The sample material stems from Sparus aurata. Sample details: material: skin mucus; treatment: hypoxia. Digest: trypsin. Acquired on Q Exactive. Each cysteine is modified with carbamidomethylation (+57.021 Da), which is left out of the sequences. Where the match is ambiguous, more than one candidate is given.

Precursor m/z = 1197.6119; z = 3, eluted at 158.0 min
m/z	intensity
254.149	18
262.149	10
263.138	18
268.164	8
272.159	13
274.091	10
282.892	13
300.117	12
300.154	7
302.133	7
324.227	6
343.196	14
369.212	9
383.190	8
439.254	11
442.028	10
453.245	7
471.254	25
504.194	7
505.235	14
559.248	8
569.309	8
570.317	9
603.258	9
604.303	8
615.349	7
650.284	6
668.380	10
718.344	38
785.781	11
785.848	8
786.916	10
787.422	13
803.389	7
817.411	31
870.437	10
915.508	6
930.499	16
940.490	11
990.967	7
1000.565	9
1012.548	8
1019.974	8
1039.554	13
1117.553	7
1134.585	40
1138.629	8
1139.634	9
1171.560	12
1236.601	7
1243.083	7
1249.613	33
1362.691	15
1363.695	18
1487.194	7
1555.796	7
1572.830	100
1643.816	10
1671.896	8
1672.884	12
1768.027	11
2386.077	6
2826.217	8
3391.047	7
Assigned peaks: 1572.830 y(14) | 1134.585 y(10) | 718.344 y(6) | 1249.613 y(11) | 817.411 y(7) | 471.254 b(5) | 1363.695 y(12) M+1 | 254.149 b(3)-H2O | 930.499 y(8) | 1362.691 y(12) | 343.196 b(4) | 505.235 y(4) | 1039.554 b(10) | 272.159 b(3) | 787.422 y(14)²⁺ M+1 | 940.490 b(9) | 439.254 int PLLD | 668.380 int PQMLVV | 262.149 y(2) | 786.916 y(14)²⁺ | 1139.634 b(11) M+1 | 604.303 y(5) | 1671.896 y(15) | 569.309 int PQMLV | 1138.629 b(11) | 1555.796 y(14)-NH3 | 453.245 b(5)-H2O | 1117.553 y(10)-NH3 | 302.133 int VSD | 324.227 int PLL
Candidates:
* ASLAQPQMLVVSDVSDMFVPLLDGFLVNVNESR 99%
Formula: C159H256N40O50S2
Mass error: -0.6 ppm
Bonds covered: 17 of 32
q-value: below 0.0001
Taxon: Sparus aurata